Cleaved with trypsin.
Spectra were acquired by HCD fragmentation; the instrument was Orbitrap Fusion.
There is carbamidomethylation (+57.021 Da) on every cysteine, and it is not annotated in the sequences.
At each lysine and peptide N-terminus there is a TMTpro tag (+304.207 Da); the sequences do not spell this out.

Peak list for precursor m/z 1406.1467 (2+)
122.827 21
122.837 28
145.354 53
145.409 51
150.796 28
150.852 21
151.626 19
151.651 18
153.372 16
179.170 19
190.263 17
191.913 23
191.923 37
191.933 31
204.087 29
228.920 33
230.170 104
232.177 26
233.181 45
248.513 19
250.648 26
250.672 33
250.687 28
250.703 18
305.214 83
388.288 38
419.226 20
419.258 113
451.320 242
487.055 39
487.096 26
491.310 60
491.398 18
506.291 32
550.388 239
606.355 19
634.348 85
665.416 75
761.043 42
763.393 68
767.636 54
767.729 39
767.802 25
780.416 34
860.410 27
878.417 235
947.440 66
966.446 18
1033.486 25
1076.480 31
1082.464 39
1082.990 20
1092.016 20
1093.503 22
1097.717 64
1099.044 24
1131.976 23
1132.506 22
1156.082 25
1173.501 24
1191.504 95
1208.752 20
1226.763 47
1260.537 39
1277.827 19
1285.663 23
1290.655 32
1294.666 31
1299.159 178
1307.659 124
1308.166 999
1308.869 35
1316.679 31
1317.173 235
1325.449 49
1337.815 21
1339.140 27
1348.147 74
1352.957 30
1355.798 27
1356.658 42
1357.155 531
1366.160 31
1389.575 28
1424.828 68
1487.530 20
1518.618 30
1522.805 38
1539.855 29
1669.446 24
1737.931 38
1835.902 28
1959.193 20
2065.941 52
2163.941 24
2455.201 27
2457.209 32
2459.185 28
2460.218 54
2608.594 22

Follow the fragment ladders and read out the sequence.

The precursor is at m/z 1406.1467, its charge is 2+, and its neutral mass is 2810.279 Da.

y series, reading in from the C-terminus, initial value water plus a proton (19.018):
y1 451.320: +432.302 = K(+304.21)
y2 550.388: +99.068 = V
y3 665.416: +115.028 = D
y4 1097.717: +432.301 = K(+304.21)
y5 1226.763: +129.046 = E
y6 1355.798: +129.035 = E
y7 1522.805: +167.007 = S(+79.97)
Step from the final y ion to the whole peptide (MH+): 1288.48 = residues left unassigned

b series from the N-terminal end, starting value H+ (1.007):
b1 419.258: +418.251 = N with the terminal +304.21
b2 506.291: +87.033 = S
b3 634.348: +128.057 = Q
b4 763.393: +129.045 = E
b5 878.417: +115.024 = D

Joining the ladders at b 878.417 and y 1522.805: 411.07 = residues left unassigned

So far the sequence reads NSQED{411.07}S(ph)EEKDVK, with masses in place of the unread parts.

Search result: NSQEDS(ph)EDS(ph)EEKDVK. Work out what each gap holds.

Gap 411.07 -> S(ph)ED (411.068)
Its calculated mass is 2810.272 Da, and the precursor gives 2810.279.

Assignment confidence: 0.99
Matched peaks: 305.214: tag ion, 419.258: b1, 451.320: y1, 506.291: b2, 550.388: y2, 606.355: a3, 634.348: b3, 665.416: y3, 763.393: b4, 860.410: b5-H2O, 878.417: b5, 947.440: b6-H3PO4, 1076.480: b7-H3PO4, 1082.464: b13-H3PO4++, 1097.717: y4, 1191.504: b8-H3PO4, 1208.752: y5-H2O, 1226.763: y5, 1355.798: y6, 1357.155: parent-H3PO4++, 1424.828: y7-H3PO4, 1522.805: y7, 1539.855: y8-H3PO4, 1835.902: y10-H3PO4